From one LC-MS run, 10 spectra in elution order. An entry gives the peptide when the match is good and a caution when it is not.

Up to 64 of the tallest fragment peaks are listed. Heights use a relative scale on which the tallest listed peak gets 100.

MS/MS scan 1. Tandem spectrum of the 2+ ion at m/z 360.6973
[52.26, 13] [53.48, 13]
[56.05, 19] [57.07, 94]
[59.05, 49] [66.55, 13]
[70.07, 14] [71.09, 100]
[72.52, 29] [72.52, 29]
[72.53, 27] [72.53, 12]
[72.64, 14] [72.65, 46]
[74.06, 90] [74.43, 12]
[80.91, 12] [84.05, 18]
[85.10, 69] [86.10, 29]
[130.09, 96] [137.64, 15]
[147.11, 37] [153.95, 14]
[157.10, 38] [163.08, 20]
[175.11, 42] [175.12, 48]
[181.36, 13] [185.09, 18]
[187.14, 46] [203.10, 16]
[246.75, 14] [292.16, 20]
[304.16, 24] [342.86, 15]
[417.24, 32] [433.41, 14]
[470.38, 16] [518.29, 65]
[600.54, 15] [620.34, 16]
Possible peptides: unassigned
Measured neutral mass: 719.380 Da

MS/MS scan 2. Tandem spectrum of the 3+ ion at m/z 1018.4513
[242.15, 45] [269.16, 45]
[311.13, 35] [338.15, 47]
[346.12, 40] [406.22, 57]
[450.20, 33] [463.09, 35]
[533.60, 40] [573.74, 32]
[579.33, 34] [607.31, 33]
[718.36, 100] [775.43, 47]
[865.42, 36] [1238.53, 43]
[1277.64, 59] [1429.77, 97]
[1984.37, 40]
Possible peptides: none found
Measured neutral mass: 3052.332 Da

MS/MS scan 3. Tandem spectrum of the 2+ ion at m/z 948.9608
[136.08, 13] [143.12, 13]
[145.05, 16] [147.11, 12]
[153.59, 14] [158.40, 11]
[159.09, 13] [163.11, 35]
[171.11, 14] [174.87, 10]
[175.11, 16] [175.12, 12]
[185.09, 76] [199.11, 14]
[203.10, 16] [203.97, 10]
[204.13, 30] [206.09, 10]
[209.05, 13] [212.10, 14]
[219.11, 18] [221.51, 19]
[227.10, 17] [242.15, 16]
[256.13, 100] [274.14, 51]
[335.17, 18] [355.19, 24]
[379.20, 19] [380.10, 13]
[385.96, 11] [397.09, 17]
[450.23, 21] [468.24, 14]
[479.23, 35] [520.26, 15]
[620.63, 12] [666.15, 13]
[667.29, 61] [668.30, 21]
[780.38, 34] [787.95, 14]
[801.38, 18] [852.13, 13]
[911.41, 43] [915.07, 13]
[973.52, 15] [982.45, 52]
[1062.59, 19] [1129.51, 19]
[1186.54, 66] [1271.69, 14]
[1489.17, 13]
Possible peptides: no peptide assigned
Measured neutral mass: 1895.907 Da

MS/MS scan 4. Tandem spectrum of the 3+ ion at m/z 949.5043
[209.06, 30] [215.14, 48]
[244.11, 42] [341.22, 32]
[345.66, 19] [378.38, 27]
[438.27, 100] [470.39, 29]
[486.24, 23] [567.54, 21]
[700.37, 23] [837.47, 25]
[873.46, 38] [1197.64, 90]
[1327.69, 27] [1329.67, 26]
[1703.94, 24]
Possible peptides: no peptide assigned
Measured neutral mass: 2845.491 Da

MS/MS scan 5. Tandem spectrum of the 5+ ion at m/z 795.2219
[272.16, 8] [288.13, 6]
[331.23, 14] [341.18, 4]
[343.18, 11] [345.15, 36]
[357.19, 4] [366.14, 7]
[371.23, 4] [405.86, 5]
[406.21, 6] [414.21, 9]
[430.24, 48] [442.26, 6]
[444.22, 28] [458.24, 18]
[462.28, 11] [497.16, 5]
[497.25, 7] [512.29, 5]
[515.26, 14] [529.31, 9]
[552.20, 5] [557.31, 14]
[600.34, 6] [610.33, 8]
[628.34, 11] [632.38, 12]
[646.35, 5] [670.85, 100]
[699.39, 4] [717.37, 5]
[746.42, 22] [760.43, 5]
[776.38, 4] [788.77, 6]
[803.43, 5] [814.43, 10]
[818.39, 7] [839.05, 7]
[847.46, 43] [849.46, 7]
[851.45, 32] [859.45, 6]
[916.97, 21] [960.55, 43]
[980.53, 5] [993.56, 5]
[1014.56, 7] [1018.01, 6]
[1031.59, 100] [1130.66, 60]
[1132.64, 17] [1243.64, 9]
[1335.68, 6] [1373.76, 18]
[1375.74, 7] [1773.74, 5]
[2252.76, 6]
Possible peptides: no confident match
Measured neutral mass: 3971.073 Da
Several fragments fit a peptide of similar m/z: ITGWVALTNGLMLAK (2+), giving b3 272.16, y3 331.23, b4 458.24, y4 462.28, b5 557.31, b6 628.34, y6 632.38, y7 746.42, y9 960.55, y10 1031.59, y11 1130.66, y13 1373.76

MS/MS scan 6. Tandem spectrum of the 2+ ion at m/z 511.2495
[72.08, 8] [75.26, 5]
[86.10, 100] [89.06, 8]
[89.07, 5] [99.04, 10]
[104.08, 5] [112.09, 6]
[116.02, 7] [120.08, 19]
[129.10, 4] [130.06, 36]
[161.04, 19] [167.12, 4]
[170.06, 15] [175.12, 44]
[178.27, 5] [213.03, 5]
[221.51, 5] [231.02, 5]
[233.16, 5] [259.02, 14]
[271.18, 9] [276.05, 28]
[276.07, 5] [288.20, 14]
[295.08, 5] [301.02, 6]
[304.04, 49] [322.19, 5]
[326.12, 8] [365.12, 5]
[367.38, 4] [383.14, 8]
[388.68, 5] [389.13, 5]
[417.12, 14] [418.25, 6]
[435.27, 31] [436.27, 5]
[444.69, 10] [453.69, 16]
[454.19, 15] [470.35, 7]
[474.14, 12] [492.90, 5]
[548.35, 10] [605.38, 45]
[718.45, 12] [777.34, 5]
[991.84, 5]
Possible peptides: no confident match
Measured neutral mass: 1020.484 Da

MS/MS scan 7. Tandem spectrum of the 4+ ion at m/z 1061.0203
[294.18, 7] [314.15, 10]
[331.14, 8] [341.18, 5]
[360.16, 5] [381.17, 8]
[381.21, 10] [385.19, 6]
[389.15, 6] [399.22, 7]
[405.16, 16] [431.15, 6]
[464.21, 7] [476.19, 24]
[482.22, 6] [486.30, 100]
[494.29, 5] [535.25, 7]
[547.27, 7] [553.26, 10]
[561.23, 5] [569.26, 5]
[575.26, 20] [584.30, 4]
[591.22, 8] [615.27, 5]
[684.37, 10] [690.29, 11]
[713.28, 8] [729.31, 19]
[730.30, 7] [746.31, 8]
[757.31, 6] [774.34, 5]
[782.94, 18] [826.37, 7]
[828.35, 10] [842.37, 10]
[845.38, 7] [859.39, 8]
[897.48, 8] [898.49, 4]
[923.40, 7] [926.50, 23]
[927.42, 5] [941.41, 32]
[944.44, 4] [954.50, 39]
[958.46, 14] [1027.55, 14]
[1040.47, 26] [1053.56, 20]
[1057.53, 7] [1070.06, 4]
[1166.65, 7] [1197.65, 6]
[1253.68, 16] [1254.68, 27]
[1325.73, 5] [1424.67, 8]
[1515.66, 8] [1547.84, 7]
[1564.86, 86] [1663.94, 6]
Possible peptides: unidentified
Measured neutral mass: 4240.052 Da

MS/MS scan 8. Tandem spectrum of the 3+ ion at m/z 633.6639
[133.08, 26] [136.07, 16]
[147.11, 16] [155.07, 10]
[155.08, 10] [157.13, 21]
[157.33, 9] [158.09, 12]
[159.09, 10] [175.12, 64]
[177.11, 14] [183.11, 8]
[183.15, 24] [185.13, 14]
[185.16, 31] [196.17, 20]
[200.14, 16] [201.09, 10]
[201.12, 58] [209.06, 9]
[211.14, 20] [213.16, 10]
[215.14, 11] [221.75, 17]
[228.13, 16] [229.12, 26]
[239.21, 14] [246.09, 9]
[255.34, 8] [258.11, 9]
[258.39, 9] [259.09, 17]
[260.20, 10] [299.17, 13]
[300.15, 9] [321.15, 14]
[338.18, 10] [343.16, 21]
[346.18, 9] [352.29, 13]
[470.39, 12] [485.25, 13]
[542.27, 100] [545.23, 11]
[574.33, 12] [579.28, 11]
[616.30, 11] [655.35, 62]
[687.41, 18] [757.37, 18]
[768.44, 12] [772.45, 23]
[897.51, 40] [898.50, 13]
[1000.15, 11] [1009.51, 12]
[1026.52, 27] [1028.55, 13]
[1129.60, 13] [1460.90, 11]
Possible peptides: not identified
Measured neutral mass: 1897.970 Da

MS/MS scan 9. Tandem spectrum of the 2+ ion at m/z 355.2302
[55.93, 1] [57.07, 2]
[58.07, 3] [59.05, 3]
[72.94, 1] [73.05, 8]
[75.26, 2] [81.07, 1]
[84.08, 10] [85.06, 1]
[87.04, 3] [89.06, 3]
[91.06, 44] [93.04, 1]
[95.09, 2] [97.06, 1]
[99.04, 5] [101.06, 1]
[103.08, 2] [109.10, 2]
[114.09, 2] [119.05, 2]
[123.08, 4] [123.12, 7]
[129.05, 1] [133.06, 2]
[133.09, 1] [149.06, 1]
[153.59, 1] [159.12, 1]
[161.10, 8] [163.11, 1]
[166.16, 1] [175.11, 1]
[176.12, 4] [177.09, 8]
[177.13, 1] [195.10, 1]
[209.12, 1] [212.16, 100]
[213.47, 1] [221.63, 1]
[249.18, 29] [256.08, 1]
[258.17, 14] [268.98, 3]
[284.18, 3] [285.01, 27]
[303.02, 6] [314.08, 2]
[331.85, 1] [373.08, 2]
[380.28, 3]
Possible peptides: unknown
Measured neutral mass: 708.446 Da

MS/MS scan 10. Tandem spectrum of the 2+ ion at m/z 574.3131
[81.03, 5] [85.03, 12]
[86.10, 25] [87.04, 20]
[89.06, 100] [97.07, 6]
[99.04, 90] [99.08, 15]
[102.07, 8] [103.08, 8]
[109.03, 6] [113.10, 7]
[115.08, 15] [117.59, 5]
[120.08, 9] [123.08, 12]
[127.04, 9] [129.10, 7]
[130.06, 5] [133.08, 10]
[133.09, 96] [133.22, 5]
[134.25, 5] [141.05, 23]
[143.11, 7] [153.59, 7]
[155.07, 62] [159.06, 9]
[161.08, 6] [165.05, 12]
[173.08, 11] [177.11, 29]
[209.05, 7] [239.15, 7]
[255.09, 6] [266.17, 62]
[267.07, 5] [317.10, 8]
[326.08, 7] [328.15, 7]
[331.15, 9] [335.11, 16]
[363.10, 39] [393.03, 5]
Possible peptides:
1. KLDDLMTRR, probability 0.55
Measured neutral mass: 1146.612 Da
Ions assigned:
[81.03, 5][n/a] [85.03, 12][n/a]
[86.10, 25][L/I immonium] [87.04, 20][n/a]
[89.06, 100][n/a] [97.07, 6][n/a]
[99.04, 90][n/a] [99.08, 15][n/a]
[102.07, 8][n/a] [103.08, 8][n/a]
[109.03, 6][n/a] [113.10, 7][n/a]
[115.08, 15][n/a] [117.59, 5][n/a]
[120.08, 9][n/a] [123.08, 12][n/a]
[127.04, 9][n/a] [129.10, 7][n/a]
[130.06, 5][n/a] [133.08, 10][n/a]
[133.09, 96][n/a] [133.22, 5][n/a]
[134.25, 5][n/a] [141.05, 23][n/a]
[143.11, 7][n/a] [153.59, 7][n/a]
[155.07, 62][n/a] [159.06, 9][n/a]
[161.08, 6][n/a] [165.05, 12][n/a]
[173.08, 11][n/a] [177.11, 29][n/a]
[209.05, 7][n/a] [239.15, 7][n/a]
[255.09, 6][n/a] [266.17, 62][n/a]
[267.07, 5][n/a] [317.10, 8][n/a]
[326.08, 7][n/a] [328.15, 7][n/a]
[331.15, 9][n/a] [335.11, 16][n/a]
[363.10, 39][n/a] [393.03, 5][n/a]

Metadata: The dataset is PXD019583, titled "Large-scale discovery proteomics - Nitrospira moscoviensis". The biological source of the sample is Nitrospira moscoviensis. Recorded for this sample: run type: fraction series; strain: M-1; genome: NZ_CP011801.1; material: cells; medium: NOB mineral salts medium with nitrite; setting: membrane bioreactor, steady state; extract: soluble protein fraction, high pH reversed-phase fractionated; fraction: high pH fraction 8. Cleavage enzyme: trypsin. What were the spectra measured on? Q Exactive.